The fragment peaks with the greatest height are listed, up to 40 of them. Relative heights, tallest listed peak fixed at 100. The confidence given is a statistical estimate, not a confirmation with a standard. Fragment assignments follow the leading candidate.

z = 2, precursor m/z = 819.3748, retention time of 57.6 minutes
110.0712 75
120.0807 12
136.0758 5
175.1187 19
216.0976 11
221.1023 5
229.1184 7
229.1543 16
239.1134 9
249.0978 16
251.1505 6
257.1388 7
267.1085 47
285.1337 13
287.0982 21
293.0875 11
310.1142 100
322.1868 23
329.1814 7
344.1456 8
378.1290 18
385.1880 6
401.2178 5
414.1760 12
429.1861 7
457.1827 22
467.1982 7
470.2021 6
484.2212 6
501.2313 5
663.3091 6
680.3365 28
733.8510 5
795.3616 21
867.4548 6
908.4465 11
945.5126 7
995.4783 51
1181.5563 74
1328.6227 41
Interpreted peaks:
mz,ion
175.1187,y1 +R
322.1868,y2 +F
680.3365,y5 +QTE
795.3616,y6 +D
908.4465,y7 +I
995.4783,y8 +S
1181.5563,y9 +W
1328.6227,y10 +F
310.1142,b2 +(+43.01)-EH
457.1827,b3 +F
663.3091,y5-NH3
429.1861,a3
229.1184,internal ID
257.1388,internal HF-CO
285.1337,internal HF
110.0712,Imm-H
120.0807,Imm-F
Ranked matches:
- (+43.01)-EHFWSIDQTEFR, probability 99%
PTMs: carbamylation on the N-terminus
Molecular formula: C74H100N20O23
Share of listed intensity explained: 68%
Bonds covered: 8 of 11
Stretches of unproven order: E1-H2, Q8-E10

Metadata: In terms of species, the sample is from Homo sapiens. Recorded for this sample: clinical group: histologically normal; time: adult; material: lung; extract: basic reversed-phase peptide fractionation; method: basic reversed-phase fractionation, LTQ Orbitrap Velos; fraction: 09. Protein cleavage by trypsin. Ions fragmented via HCD.